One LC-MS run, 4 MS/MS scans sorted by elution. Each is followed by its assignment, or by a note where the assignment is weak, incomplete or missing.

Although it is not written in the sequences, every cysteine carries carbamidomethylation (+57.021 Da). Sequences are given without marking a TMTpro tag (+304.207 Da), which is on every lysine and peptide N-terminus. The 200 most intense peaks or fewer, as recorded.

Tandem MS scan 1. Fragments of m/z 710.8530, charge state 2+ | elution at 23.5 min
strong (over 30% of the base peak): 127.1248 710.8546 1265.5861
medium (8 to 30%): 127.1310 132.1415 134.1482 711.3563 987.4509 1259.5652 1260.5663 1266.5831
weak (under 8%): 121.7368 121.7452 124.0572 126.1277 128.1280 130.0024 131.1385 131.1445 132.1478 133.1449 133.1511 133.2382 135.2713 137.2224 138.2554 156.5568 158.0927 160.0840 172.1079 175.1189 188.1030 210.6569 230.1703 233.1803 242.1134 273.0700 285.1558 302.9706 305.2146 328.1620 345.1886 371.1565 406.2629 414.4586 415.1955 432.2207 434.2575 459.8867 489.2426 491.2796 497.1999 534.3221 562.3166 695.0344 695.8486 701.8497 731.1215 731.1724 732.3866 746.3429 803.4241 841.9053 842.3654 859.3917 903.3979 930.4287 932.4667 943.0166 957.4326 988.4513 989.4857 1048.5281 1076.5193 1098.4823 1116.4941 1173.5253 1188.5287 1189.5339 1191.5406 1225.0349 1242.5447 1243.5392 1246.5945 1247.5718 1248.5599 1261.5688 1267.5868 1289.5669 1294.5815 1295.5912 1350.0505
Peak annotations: 126.1277 -> reporter | 127.1248 -> reporter | 127.1310 -> reporter | 128.1280 -> reporter | 131.1385 -> reporter | 131.1445 -> reporter | 132.1415 -> reporter | 132.1478 -> reporter | 133.1449 -> reporter | 133.1511 -> reporter | 134.1482 -> reporter | 158.0927 -> y1-NH3 | 175.1189 -> y1 | 242.1134 -> internal GSP | 305.2146 -> whole tag | 328.1620 -> y3-NH3 | 345.1886 -> y3 | 406.2629 -> a1 | 415.1955 -> y4-NH3 | 432.2207 -> y4 | 434.2575 -> b1 | 489.2426 -> y5 | 491.2796 -> b2 | 701.8497 -> p-H2O(2+) | 710.8546 -> p(2+) | 711.3563 -> p(2+) M+1 | 732.3866 -> b5 | 746.3429 -> y8 | 803.4241 -> b6 | 930.4287 -> y10 | 932.4667 -> b7 | 987.4509 -> y11 | 988.4513 -> y11 M+1 | 989.4857 -> b8 | 1048.5281 -> a9 | 1076.5193 -> b9 | 1246.5945 -> b11
Top candidate: EGSPGAEGSP(+15.99)GR, favoured

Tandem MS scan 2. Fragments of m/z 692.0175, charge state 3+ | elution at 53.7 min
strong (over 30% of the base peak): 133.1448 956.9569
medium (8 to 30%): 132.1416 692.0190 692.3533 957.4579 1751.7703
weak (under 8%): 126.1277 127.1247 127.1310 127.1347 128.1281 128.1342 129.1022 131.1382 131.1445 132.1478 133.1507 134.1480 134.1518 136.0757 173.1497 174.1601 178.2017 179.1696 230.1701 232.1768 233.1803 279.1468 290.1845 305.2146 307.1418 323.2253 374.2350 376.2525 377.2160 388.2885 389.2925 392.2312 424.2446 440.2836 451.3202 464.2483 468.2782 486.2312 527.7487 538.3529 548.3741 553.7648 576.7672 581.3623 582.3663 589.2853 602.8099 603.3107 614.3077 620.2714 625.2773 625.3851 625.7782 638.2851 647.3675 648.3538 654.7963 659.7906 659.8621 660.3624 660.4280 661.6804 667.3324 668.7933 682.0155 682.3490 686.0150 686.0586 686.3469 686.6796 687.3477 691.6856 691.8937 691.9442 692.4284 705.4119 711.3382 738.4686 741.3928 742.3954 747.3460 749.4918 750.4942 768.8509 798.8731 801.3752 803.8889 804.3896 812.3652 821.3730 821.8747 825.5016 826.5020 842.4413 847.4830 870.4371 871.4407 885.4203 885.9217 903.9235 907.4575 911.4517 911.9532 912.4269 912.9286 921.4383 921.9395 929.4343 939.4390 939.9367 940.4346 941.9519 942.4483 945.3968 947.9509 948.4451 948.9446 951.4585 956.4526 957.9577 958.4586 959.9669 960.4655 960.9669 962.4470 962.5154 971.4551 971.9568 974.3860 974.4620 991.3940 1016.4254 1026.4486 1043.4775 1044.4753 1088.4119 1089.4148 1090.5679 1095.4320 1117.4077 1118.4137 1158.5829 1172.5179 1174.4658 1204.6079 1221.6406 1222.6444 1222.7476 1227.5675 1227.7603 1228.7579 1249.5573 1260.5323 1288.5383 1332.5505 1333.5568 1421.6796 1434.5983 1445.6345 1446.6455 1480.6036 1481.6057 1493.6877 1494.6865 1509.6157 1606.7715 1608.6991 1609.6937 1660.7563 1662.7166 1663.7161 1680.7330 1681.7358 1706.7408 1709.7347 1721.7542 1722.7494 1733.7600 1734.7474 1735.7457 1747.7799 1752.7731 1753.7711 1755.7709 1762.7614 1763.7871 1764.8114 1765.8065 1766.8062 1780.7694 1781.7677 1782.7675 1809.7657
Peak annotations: 126.1277 -> reporter | 127.1247 -> reporter | 127.1310 -> reporter | 127.1347 -> reporter | 128.1281 -> reporter | 128.1342 -> reporter | 131.1382 -> reporter | 131.1445 -> reporter | 132.1416 -> reporter | 132.1478 -> reporter | 133.1448 -> reporter | 133.1507 -> reporter | 134.1480 -> reporter | 134.1518 -> reporter | 136.0757 -> imm. Y | 305.2146 -> whole tag | 440.2836 -> a1 | 451.3202 -> y1 | 468.2782 -> b1 | 538.3529 -> y2 | 581.3623 -> b2 | 582.3663 -> b2 M+1 | 602.8099 -> y8(2+) | 603.3107 -> y8(2+) M+1 | 625.3851 -> y3 | 667.3324 -> y9(2+) | 686.0150 -> p-H2O(3+) | 686.3469 -> p-NH3(3+) | 686.6796 -> p-NH3(3+) M+1 | 692.0190 -> p(3+) | 692.3533 -> p(3+) M+1 | 738.4686 -> y4 | 741.3928 -> b3 | 742.3954 -> b3 M+1 | 747.3460 -> y10(2+) | 803.8889 -> y11(2+) | 804.3896 -> y11(2+) M+1 | 825.5016 -> y5 | 826.5020 -> y5 M+1 | 842.4413 -> a4 | 870.4371 -> b4 | 871.4407 -> b4 M+1 | 962.5154 -> y6 | 1090.5679 -> y7 | 1204.6079 -> y8 | 1249.5573 -> b7 | 1493.6877 -> y10 | 1494.6865 -> y10 M+1 | 1606.7715 -> y11
Top candidate: YICENQDSISSK with a sodium ion in place of a proton (+21.982 Da) (unlocalised), uncertain

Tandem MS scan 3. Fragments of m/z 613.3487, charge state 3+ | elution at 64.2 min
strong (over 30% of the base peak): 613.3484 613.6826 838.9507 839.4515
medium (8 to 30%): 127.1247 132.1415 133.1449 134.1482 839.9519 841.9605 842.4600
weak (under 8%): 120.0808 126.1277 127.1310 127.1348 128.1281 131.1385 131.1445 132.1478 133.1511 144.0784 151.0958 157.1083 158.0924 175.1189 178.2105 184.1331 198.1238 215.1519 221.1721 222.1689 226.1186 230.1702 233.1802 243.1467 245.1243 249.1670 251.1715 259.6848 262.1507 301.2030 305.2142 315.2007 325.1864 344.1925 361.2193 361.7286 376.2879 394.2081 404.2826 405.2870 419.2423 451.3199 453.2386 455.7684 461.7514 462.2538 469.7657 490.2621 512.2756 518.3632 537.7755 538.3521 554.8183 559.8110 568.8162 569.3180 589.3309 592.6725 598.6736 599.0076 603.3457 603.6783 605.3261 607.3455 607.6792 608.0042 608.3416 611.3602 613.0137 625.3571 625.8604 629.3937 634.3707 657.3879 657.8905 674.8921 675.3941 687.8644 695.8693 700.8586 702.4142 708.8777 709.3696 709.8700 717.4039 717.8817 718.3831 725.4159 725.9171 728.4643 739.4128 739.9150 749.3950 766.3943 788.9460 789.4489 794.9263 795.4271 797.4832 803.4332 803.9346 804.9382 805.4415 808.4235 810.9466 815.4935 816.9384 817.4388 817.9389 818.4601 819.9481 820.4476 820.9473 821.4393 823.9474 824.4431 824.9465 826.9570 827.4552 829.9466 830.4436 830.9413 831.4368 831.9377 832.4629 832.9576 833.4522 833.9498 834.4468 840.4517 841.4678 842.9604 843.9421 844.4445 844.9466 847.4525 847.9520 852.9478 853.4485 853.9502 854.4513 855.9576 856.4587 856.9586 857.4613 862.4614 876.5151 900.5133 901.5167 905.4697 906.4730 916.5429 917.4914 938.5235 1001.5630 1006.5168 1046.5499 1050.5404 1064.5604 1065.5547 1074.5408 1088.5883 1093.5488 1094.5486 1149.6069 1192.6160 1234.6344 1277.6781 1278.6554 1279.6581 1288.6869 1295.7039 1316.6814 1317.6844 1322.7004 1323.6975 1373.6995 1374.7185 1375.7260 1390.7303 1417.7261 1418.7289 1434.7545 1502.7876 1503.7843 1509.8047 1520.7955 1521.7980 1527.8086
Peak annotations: no ion series assigned
Top candidate: no confident match

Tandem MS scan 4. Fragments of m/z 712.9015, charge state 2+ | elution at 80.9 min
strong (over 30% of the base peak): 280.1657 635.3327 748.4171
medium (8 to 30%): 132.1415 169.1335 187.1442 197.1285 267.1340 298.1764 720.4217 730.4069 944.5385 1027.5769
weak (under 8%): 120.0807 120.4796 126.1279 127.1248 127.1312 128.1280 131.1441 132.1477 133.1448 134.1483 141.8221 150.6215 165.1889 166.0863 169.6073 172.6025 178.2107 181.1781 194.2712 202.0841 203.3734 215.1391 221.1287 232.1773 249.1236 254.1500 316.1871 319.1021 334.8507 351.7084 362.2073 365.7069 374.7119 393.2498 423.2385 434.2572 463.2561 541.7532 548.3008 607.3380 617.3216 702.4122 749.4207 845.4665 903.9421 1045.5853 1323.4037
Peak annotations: 120.0807 -> imm. F | 126.1279 -> reporter | 127.1248 -> reporter | 127.1312 -> reporter | 128.1280 -> reporter | 131.1441 -> reporter | 132.1415 -> reporter | 132.1477 -> reporter | 133.1448 -> reporter | 134.1483 -> reporter | 166.0863 -> y1 | 169.1335 -> internal PV-CO | 187.1442 -> internal TL-CO | 197.1285 -> internal PV | 202.0841 -> internal GGS | 215.1391 -> internal TL | 249.1236 -> y2-H2O | 267.1340 -> y2 | 280.1657 -> internal SIP-H2O | 298.1764 -> internal SIP | 316.1871 -> internal TLT | 362.2073 -> y3-H2O | 434.2572 -> b1 | 463.2561 -> y4-H2O | 548.3008 -> b3 | 607.3380 -> a4 | 617.3216 -> b4-H2O | 635.3327 -> b4 | 720.4217 -> a5 | 730.4069 -> b5-H2O | 748.4171 -> b5 | 749.4207 -> b5 M+1 | 845.4665 -> b6 | 944.5385 -> b7 | 1027.5769 -> b8-H2O | 1045.5853 -> b8
Top candidate: EGGSIPVTLTF, secure
Intensity explained: 88%
Cleavages seen: 9 of 10
Protein: Cytosolic non-specific dipeptidase (Cndp2, Q9D1A2)

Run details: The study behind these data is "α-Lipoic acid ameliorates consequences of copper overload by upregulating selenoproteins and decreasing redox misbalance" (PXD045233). Taxon: Mus musculus. The digestion used trypsin. Fragmentation technique: HCD.